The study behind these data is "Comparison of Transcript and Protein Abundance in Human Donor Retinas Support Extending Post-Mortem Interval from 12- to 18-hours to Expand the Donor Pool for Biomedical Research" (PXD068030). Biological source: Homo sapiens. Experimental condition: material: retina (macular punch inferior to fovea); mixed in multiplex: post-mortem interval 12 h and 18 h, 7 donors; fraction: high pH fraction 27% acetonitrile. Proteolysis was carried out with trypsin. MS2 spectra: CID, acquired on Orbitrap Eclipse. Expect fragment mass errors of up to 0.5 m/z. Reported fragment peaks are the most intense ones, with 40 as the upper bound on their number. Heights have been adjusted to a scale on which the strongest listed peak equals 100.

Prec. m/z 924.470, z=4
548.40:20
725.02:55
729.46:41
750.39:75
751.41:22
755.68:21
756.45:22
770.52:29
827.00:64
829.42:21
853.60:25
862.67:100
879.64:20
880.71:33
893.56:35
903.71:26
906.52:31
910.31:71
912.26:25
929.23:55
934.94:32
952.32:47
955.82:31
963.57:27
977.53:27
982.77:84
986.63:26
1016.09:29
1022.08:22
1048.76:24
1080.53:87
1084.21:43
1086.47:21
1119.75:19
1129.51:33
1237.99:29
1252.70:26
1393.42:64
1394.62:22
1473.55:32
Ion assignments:
729.46 → y9^2
750.39 → y6
751.41 → y6 M+1
770.52 → b13^2
827.00 → b14^2
829.42 → y11^2
853.60 → b15-H2O^2
862.67 → b15^2
893.56 → y12^2
910.31 → y7
912.26 → b16^2
955.82 → b17^2
977.53 → y14-H2O^2
986.63 → y14^2
1022.08 → y15^2
1084.21 → b19^2
1119.75 → b20^2
1237.99 → y19^2
1393.42 → b22^2
1473.55 → b23^2
Ranking:
1. [+304.2071]-VVYGGGAAEISC[+57.0215]ALAVSQEADK[+304.2071]C[+57.0215]PTLEQY (0.90)
Modifications: a TMTpro tag on the N-terminus, carbamidomethylation on C12, a TMTpro tag on K22 and carbamidomethylation on C23
Calculated mass: 3693.8515 Da
Intensity explained: 53%
Bond coverage: 11 of 28
Protein match: T-complex protein 1 subunit epsilon (CCT5, P48643)
Precursor neutral mass: 3693.851 Da
Termini: one end was not made by the enzyme